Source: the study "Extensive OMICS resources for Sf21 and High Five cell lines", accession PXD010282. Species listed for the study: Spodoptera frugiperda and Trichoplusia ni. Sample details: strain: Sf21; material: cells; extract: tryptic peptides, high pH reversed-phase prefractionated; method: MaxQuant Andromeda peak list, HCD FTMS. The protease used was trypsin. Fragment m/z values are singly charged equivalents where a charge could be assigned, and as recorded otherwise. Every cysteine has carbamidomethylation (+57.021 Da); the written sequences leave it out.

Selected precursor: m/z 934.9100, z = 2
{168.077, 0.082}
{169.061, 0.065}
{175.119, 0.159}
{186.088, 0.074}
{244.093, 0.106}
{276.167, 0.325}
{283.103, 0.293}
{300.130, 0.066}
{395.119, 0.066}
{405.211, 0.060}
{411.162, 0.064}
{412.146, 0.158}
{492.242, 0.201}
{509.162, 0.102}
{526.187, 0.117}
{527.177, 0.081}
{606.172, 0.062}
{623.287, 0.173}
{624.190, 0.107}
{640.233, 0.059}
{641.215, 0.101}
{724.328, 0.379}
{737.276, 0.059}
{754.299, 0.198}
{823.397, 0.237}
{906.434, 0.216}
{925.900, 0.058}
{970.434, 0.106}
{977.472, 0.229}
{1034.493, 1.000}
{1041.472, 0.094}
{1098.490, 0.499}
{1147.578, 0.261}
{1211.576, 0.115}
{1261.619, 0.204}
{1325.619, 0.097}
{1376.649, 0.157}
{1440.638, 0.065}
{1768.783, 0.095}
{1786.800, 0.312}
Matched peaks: 175.119 (y1+), 276.167 (y2+), 405.211 (y3+), 492.242 (y4+), 623.287 (y5+), 724.328 (y6+), 823.397 (y7+), 970.434 (y8+), 1041.472 (y9+), 1098.490 (y10+), 1211.576 (y11+), 1325.619 (y12+), 1440.638 (y13+), 186.088 (b2+), 300.130 (b3+), 906.434 (y8-CH4SO+), 977.472 (y9-CH4SO+), 1034.493 (y10-CH4SO+), 1147.578 (y11-CH4SO+), 1261.619 (y12-CH4SO+), 1376.649 (y13-CH4SO+), 168.077 (b2-H2O+), 169.061 (b2-NH3+), 283.103 (b3-NH3+), 411.162 (b4-H2O+), 412.146 (b4-NH3+), 526.187 (b5-H2O+), 527.177 (b5-NH3+), 640.233 (b6-H2O+), 641.215 (b6-NH3+), 754.299 (b7-NH3+), 925.900 (p-H2O++), 244.093 (int. NE)
Ranking:
  QGNEDNLGAM(ox)VTMSETR - 99%
Modified residues: oxidation on M10
Molecular formula: C72H121N23O31S2
Calculated monoisotopic mass: 1867.8040 Da
Precursor mass error: +0.8 ppm
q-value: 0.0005
Protein match: Coiled-coil domain-containing protein 12 (LOC118268362, A0A9R0D3H6)
Neutral mass: 1867.805 Da
Residues whose order the peaks leave open: Q1-G2